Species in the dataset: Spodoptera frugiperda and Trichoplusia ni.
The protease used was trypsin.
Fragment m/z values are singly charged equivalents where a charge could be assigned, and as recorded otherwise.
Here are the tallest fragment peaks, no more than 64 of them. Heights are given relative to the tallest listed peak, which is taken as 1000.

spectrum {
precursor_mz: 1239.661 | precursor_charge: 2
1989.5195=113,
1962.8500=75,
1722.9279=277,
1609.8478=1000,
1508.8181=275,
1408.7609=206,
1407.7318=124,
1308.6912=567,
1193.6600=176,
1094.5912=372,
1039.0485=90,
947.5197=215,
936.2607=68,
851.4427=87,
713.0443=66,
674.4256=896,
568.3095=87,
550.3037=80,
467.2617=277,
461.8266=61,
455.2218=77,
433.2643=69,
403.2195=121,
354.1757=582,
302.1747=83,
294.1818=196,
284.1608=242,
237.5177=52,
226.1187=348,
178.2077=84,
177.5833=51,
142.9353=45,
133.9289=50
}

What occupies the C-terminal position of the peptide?
K, lysine.

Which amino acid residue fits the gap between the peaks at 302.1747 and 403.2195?
Peak-to-peak difference 101.0448; matches threonine (T), residue mass 101.0477.

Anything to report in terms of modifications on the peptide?
No, nothing to report.

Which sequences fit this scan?
1. TSITPQQITTVDVFSGEPLGIFK - 0.99

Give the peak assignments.
internal PQ (226.1187) | b3-H2O (284.1608) | y2 (294.1818) | b3 (302.1747) | internal PQQ (354.1757) | b4 (403.2195) | internal PQQI (467.2617) | internal PQQIT (568.3095) | y6 (674.4256) | y9 (947.5197) | y10 (1094.5912) | y11 (1193.6600) | y12 (1308.6912) | y14 (1508.8181) | y15 (1609.8478) | y16 (1722.9279)

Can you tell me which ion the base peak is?
The signal at m/z 1609.8478 is annotated y15: the last 15 residues (TTVDVFSGEPLGIFK), charge 1+.

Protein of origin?
Small ribosomal subunit protein mS31 (LOC113501796, A0A7E5WDV3, Trichoplusia ni), residues 200 to 222.

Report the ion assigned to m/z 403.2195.
It is b4 at m/z 403.2195: the first 4 residues (TSIT), charge 1+.

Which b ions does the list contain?
b3 and b4.